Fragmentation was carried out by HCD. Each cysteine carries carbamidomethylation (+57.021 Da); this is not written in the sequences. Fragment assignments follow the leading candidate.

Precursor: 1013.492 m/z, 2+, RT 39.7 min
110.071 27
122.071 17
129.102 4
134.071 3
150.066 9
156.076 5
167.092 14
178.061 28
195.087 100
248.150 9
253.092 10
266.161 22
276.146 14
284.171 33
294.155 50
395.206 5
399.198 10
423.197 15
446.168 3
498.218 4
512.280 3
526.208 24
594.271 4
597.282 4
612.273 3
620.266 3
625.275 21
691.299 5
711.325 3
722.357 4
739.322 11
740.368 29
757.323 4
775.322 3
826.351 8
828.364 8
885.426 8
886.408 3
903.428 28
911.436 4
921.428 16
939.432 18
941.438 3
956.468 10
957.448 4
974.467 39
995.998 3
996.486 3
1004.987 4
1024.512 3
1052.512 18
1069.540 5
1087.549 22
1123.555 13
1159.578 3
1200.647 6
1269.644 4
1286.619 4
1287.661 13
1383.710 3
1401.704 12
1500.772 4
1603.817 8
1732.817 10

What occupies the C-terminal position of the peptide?
Lysine (K)

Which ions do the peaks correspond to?
284.171 y2 +HK, 399.198 y3 +D, 512.280 y4 +I, 740.368 y7 +GGN, 903.428 y8 +Y, 974.467 y9 +A, 1087.549 y10 +I, 1200.647 y11 +L, 1287.661 y12 +S, 1401.704 y13 +N, 1500.772 y14 +V, 526.208 b4, 625.275 b5 +V, 739.322 b6 +N, 826.351 b7 +S, 939.432 b8 +L, 1052.512 b9 +I, 1123.555 b10 +A, 1286.619 b11 +Y, 129.102 y1-H2O, 266.161 y2-H2O, 722.357 y7-H2O, 885.426 y8-H2O, 886.408 y8-NH3, 956.468 y9-H2O, 957.448 y9-NH3, 1069.540 y10-H2O, 1269.644 y12-H2O, 1383.710 y13-H2O, 921.428 b8-H2O, 597.282 a5, 711.325 a6, 911.436 a8, 1004.987 p-NH3++, 253.092 internal DH, 110.071 imm(H)

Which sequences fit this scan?
1) HVECVNSLIAYGGNIDHK (confidence 99%)

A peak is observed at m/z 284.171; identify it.
The ion y2 accounts for m/z 284.171: the last 2 residues (HK), charge 1+.

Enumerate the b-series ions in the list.
b4, b5, b6, b7, b8, b9, b10 and b11.

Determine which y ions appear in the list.
y2, y3, y4, y7, y8, y9, y10, y11, y12, y13 and y14.